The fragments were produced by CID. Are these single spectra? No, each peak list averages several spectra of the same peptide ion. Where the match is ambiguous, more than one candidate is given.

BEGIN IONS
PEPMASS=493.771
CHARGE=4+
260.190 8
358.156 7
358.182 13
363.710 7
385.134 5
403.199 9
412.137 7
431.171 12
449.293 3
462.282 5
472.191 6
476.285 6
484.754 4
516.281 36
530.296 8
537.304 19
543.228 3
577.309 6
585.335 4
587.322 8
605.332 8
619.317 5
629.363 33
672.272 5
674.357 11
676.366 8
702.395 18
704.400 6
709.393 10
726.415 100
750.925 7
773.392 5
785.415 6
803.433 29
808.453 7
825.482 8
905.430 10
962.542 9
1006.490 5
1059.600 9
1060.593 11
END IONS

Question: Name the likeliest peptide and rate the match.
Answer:
  LEDNAEIKPHVPLLNNR | 99%

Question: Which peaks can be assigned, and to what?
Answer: b(3)+ 358.16 | y(6)++ 363.71 | y(3)+ 403.20 | internal KPHV 462.28 | b(4)+ 472.19 | internal IKPH 476.29 | y(4)+ 516.28 | y(9)++ 530.30 | b(5)+ 543.23 | y(15)+++ 577.31 | y(5)+ 629.36 | b(6)+ 672.27 | y(6)-NH3+ 709.39 | y(6)+ 726.42 | y(13)++ 750.93 | b(14)++ 785.42 | y(7)-NH3+ 808.45 | y(7)+ 825.48 | y(8)+ 962.54 | y(9)+ 1059.60 | y(9)+ isotope 1060.59

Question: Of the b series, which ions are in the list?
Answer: b3, b4, b5, b6 and b14.

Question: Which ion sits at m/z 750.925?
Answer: The annotation at m/z 750.925 is y(13)++, which stands for the last 13 residues (AEIKPHVPLLNNR), charge 2+.